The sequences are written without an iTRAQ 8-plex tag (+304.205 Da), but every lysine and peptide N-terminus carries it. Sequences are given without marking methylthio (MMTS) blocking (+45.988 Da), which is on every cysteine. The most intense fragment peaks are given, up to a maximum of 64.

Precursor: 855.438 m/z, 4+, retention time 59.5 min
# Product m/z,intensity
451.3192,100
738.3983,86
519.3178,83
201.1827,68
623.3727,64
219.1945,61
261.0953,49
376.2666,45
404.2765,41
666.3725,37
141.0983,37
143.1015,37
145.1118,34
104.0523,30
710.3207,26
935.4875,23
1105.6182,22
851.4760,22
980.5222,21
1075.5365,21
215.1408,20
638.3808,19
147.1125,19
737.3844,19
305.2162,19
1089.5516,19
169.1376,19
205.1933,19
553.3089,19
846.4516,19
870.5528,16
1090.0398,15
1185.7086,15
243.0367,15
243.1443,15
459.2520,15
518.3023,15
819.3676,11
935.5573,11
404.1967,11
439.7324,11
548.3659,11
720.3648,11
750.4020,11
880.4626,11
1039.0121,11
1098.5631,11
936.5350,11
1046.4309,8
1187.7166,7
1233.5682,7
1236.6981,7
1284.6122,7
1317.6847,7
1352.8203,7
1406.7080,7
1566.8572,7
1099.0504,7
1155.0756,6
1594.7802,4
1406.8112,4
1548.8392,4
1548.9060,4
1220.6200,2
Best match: VDFPTAIGMVVERDDGSTLMEIDGDK, 90%
Mods: only the fixed ones; Matched intensity: 42%; Backbone bonds with an ion: 9 of 25; Protein match: Actin-like protein 6A (ACTL6A, O96019); Position in protein: 35-60; Organism: Homo sapiens; Neutral mass: 3417.723 Da; Order not fixed by the main ion series: P4-G8, M9-M20, G24-D25
Interpreted peaks:
* 451.3192 = y1
* 623.3727 = y3
* 738.3983 = y4
* 851.4760 = y5
* 980.5222 = y6
* 404.2765 = b1
* 519.3178 = b2
* 666.3725 = b3
* 1105.6182 = b8
* 1284.6122 = b21^2
* 846.4516 = b5-H2O
* 1039.0121 = b17-NH3^2
* 1089.5516 = b18-NH3^2
* 638.3808 = a3
* 215.1408 = int TL
* 104.0523 = immonium M

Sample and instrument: The sample was taken from Homo sapiens. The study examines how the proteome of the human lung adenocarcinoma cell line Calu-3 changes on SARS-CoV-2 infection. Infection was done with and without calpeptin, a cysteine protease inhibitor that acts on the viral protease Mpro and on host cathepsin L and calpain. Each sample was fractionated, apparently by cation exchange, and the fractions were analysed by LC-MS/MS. Proteins were digested with trypsin. Data acquired on TripleTOF 5600.